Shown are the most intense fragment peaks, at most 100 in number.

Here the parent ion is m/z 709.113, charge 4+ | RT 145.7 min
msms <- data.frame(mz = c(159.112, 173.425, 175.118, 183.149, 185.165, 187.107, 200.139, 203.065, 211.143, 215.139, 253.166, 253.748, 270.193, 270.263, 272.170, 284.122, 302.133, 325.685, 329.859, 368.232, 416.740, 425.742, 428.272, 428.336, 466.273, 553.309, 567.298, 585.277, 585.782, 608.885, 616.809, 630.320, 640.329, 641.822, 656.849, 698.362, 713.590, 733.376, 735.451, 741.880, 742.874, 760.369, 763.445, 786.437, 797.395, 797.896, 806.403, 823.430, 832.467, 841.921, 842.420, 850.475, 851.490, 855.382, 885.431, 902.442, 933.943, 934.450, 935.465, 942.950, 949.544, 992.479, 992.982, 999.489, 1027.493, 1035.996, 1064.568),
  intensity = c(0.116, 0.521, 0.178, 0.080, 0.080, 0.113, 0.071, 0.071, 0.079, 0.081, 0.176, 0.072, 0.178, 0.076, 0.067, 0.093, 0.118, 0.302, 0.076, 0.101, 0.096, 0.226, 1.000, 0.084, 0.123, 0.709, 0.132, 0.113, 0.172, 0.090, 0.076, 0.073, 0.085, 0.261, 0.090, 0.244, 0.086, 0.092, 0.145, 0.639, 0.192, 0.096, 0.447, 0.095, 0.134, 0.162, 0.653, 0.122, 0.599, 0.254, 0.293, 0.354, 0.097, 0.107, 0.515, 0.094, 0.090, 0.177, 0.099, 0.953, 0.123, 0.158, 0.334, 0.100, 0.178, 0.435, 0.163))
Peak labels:
175.118	y1
428.272	y3
585.277	y9++
641.822	y10++
698.362	y11++
741.880	y12++
806.403	y13++
841.921	y14++
885.431	y15++
942.950	y16++
992.479	y17++
1035.996	y18++
270.193	b2
553.309	b5
325.685	b6++
763.445	b7
850.475	b8
425.742	b8++
949.544	b9
1064.568	b10
733.376	y12-NH3++
797.395	y13-H2O++
797.896	y13-NH3++
933.943	y16-H2O++
1027.493	y18-NH3++
253.166	b2-NH3
832.467	b8-H2O
416.740	b8-H2O++
466.273	b9-H2O++
567.298	b11-H2O++
735.451	a7
159.112	internal SV-CO
183.149	internal PL-CO
187.107	internal SV
203.065	internal DS
211.143	internal PL
284.122	internal PGE
302.133	internal SVD
842.420	y14++ isotope
934.450	y16-H2O++ isotope
992.982	y17++ isotope
Hits:
- IRPGEPLSVDSAESLLNSMFFDPRR	almost certain
Formula: C124H197N35O39S
Measured neutral mass: 2832.423 Da
Residues the ladder does not order: I1-R2, P3-E5, N17-D22, P23-R24

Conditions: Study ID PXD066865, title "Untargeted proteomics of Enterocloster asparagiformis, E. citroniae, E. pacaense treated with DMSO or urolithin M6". The sample: material: cell lysate; treatment: vehicle (DMSO); time: 4 h. Protease for the digest: trypsin. The instrument in this experiment was Orbitrap Fusion.